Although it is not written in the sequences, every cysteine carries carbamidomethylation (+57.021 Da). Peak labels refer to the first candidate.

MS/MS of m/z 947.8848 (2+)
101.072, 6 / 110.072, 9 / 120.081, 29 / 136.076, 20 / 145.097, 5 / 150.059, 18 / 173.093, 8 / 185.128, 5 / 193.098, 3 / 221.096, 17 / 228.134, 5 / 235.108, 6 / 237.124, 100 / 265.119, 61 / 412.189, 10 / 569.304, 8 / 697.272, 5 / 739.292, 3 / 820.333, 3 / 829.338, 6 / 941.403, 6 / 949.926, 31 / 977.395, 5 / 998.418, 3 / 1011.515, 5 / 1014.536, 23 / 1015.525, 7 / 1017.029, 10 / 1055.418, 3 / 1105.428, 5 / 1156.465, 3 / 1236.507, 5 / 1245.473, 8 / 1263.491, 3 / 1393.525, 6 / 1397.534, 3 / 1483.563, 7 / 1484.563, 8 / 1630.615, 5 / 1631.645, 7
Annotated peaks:
| m/z | ion |
|---|---|
| 110.072 | immonium H |
| 120.081 | immonium F |
| 136.076 | immonium Y |
| 145.097 | int(TA-CO) |
| 150.059 | y1 |
| 173.093 | int(TA) |
| 221.096 | y2 |
| 235.108 | int(FS) |
| 237.124 | a2 |
| 265.119 | b2 |
| 412.189 | b3 |
| 739.292 | y8 |
| 977.395 | y10 |
| 1055.418 | b9 |
| 1156.465 | b10 |
| 1236.507 | y13 |
| 1483.563 | y15 |
| 1484.563 | y15 iso1 |
| 1630.615 | y16 |
Proposed peptide: TYFSCTSAHTSTGDGTAM, high
Modified residues: only the fixed ones
Molecular formula: C77H115N21O31S2
Monoisotopic mass: 1893.7509 Da
Precursor mass error: +2.2 ppm
Neutral mass: 1893.755 Da

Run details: Sample: Homo sapiens. The method of fragmentation was HCD.